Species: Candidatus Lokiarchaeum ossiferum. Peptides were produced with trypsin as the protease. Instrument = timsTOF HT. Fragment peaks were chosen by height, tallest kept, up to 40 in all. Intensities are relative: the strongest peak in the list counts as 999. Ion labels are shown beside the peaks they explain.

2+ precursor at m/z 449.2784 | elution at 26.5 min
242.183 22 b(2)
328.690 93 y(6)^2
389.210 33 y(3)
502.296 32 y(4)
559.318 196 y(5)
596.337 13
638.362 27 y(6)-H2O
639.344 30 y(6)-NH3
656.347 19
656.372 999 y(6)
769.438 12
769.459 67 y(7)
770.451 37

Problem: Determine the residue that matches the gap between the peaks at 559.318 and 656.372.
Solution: Observed difference: 97.054. Matching residue: proline (P). Residue mass: 97.053.

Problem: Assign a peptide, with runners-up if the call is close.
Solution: KIPGIVDR
Conf.: 99%

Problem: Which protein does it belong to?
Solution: Transcription regulator TrmB N-terminal domain-containing protein (NEF87_001274, A0ABY6HQY6), residues 65 to 72.

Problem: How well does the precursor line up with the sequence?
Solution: Compared with the calculated m/z (449.2795), the error amounts to -2.3 ppm.

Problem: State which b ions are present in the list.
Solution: b2.

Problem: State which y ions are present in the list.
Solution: y3, y4, y5, y6 and y7.